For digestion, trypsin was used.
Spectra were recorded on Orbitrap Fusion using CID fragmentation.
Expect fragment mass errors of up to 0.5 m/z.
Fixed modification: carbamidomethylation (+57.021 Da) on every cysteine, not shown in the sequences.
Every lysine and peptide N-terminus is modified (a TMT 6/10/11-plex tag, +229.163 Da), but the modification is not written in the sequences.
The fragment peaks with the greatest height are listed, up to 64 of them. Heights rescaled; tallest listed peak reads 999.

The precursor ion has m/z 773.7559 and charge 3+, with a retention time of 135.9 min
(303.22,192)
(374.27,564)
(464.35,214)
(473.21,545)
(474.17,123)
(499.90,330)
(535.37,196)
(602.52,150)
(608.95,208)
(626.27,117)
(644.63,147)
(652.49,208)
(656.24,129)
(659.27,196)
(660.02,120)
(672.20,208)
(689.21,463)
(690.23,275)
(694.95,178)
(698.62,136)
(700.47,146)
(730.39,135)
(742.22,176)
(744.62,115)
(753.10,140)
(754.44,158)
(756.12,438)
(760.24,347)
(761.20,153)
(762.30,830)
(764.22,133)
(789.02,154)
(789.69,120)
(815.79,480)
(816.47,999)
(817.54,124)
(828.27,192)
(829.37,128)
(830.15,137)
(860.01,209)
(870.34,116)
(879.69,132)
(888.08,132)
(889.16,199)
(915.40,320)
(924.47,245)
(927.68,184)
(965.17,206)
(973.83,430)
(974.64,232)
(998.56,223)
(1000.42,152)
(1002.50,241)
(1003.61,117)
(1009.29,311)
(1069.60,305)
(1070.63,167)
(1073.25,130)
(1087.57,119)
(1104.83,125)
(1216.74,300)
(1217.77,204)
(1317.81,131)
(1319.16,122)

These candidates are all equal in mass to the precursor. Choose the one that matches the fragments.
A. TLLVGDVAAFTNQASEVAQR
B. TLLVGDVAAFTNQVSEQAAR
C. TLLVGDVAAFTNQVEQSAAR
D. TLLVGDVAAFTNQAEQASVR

Choose A, TLLVGDVAAFTNQASEVAQR.

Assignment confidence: high, 99%
Interpreted peaks: 374.27: y3 | 473.21: y4 | 815.79: b14 2+ | 689.21: y6 | 973.83: b17 2+ | 760.24: y7 | 499.90: b8 2+ | 1009.29: b18 2+ | 1069.60: b9 | 1216.74: b10 | 924.47: b16 2+ | 1002.50: y9 | 998.56: b8 | 672.20: y6-NH3 | 608.95: b10 2+ | 1217.77: b10 iso1 | 659.27: b11 2+ | 303.22: y2 or a1 | 828.27: b6 | 927.68: b7 | 1070.63: b9 iso1 | 761.20: y7 iso1 | 602.52: y5 | 1317.81: b11 | 1073.25: b19 2+ | 656.24: b4 | 829.37: b6 iso1 | 474.17: y4 iso1 | 626.27: y11 2+ | 1003.61: y9 iso1 | 870.34: y8-H2O